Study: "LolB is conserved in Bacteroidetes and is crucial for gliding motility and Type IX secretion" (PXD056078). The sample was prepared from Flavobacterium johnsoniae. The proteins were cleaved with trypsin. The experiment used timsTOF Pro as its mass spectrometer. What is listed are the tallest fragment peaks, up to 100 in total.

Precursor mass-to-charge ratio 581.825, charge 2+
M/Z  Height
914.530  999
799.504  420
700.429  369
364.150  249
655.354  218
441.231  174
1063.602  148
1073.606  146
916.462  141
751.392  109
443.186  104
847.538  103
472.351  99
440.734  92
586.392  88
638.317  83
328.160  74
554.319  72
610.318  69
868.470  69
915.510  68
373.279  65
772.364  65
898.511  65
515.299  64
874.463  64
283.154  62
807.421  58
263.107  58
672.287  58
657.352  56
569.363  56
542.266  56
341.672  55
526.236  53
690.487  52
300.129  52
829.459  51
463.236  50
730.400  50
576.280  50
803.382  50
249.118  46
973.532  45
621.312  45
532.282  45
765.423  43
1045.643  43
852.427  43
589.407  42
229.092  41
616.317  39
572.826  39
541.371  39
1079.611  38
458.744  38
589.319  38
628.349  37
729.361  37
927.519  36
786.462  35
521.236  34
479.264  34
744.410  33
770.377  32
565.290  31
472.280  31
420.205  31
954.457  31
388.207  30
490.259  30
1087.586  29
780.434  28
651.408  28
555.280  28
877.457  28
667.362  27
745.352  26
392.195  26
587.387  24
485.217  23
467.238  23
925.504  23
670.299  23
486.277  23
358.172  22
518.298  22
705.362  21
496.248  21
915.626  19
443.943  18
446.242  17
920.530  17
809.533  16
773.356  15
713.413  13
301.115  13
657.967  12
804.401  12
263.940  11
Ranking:
- TFDVNNVLIK (99%)
Modified residues: none; Elemental formula: C53H87N13O16; Calculated monoisotopic mass: 1161.6394 Da; Bonds covered: 6 of 9
Ions assigned: 328.160 internal VNN | 364.150 b3 | 373.279 y3 | 443.186 internal DVNN | 472.351 y4 | 569.363 y5-17 | 572.826 p-18^2 | 586.392 y5 | 700.429 y6 | 772.364 b7-18 | 799.504 y7 | 914.530 y8